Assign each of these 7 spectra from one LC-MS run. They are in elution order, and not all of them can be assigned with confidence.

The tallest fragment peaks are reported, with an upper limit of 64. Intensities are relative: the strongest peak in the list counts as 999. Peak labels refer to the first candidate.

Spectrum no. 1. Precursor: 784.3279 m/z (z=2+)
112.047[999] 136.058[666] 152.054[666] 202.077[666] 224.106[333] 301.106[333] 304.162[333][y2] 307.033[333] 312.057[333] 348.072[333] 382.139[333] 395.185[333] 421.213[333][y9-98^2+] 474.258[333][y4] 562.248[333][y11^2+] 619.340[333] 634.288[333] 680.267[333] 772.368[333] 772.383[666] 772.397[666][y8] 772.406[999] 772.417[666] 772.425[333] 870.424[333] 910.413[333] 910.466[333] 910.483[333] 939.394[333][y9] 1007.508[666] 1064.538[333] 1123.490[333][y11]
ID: DANSGPSS(ph)PGGSAVER
Estimated confidence: highly likely, 90%
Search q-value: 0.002
Taxon: Chlamydomonas reinhardtii
Order not shown by the fragments: D1-G5, P6-S7, P9-S12, A13-V14, E15-R16

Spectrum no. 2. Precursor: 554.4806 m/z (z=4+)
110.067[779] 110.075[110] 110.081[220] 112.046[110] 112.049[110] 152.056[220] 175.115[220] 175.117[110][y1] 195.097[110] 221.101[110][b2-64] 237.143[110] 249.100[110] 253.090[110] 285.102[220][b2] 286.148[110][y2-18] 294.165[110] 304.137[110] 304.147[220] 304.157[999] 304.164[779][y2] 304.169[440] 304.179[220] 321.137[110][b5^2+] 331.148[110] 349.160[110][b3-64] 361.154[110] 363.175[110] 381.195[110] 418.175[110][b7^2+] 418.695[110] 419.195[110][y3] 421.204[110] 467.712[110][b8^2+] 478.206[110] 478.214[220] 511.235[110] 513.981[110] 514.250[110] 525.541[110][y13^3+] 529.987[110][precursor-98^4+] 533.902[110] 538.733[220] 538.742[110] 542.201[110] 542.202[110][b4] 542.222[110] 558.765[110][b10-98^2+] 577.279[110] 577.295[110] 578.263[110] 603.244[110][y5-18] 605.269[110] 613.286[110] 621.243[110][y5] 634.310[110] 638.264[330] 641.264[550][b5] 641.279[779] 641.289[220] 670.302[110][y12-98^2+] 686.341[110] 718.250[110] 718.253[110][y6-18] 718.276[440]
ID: HM(ox)QEVHGVS(ph)IQHDSDDER
Estimated confidence: highly likely, 85%
Close rivals: HM(ox)QEVHGVSIQHDS(ph)DDER, less likely, 15%
Positional isomers that this scan does not fully resolve.
Taxon: Chlamydomonas reinhardtii
Order not shown by the fragments: H1-M2, Q3-E4, H6-G7, S9-D13, S14-D15

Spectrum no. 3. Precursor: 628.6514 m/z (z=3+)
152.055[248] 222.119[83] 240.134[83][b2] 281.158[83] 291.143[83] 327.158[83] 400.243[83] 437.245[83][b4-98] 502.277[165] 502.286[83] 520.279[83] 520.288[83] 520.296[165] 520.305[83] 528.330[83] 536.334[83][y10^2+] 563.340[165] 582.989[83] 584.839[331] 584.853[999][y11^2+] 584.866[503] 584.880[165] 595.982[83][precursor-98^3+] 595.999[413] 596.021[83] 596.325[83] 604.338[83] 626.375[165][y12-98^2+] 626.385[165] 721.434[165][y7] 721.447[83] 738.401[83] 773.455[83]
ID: (pyro)-QKS(ph)KT(ph)PPPRPAAPPLR
Estimated confidence: highly likely, 90%
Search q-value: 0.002
Taxon: Chlamydomonas reinhardtii
Order not shown by the fragments: Q1-K2, S3-T5, P7-R9, P10-R16

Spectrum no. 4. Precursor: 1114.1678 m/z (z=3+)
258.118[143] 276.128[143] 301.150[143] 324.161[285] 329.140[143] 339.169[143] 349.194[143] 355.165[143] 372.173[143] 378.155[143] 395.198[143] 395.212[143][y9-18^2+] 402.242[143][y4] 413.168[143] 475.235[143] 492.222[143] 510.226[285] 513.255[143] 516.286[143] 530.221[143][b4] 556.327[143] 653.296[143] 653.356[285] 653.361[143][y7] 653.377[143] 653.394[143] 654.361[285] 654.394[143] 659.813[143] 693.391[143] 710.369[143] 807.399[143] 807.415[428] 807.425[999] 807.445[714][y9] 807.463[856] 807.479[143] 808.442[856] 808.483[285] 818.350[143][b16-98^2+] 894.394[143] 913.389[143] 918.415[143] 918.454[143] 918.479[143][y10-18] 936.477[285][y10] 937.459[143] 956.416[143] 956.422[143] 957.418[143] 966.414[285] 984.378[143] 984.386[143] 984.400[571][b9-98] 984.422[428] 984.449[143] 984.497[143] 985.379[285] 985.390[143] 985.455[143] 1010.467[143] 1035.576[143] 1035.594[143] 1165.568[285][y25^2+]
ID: EREDEQGS(ph)APPEADAAAEAATEVEPGPGPSPAK
Estimated confidence: more likely than not, 75%
Close rivals: EREDEQGSAPPEADAAAEAAT(ph)EVEPGPGPSPAK, less likely, 15%
Positional isomers that this scan does not fully resolve.
Taxon: Chlamydomonas reinhardtii

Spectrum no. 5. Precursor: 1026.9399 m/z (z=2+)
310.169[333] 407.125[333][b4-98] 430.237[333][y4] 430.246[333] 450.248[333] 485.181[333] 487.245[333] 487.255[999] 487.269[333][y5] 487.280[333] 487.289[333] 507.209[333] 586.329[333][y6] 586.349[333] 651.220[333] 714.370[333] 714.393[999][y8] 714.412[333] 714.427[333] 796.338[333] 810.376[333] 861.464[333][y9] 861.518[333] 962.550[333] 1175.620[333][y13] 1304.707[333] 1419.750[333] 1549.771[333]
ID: S(ph)LGS(ph)EDEGGVTFGAVGPTGR
Estimated confidence: more likely than not, 80%

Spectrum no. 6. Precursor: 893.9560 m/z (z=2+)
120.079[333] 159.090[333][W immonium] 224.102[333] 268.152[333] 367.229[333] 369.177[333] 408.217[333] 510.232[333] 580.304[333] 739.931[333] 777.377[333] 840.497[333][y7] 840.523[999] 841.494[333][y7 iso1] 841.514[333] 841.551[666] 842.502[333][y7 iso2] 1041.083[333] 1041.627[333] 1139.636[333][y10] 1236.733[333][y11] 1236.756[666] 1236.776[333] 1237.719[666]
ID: AASPGS(ph)PVAEPAVVLWR
Estimated confidence: about even, 40%
Close rivals: AAS(ph)PGSPVAEPAVVLWR, less likely, 20%
Positional isomers that this scan does not fully resolve.

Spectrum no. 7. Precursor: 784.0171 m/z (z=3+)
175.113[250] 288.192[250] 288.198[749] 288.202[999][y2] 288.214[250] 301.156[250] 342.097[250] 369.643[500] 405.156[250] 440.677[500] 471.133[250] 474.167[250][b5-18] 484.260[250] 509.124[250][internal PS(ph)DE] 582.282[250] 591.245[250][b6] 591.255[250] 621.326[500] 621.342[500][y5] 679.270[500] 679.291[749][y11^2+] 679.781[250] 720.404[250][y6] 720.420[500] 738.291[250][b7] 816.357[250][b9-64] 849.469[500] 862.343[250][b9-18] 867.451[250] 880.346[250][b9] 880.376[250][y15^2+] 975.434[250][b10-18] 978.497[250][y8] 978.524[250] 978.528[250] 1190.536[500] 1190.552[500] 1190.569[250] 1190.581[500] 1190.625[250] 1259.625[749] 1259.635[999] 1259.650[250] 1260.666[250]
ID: SM(ox)AADVM(ox)AALPS(ph)DEEVFADLR
Estimated confidence: highly likely, 90%
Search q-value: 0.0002
Taxon: Chlamydomonas reinhardtii
Order not shown by the fragments: S1-V6, P11-D13, F17-D19, L20-R21

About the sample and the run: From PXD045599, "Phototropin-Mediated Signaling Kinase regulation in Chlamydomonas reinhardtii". Organism(s): Chlamydomonas reinhardtii. Proteolysis was carried out with trypsin. The spectra were recorded on TripleTOF 5600.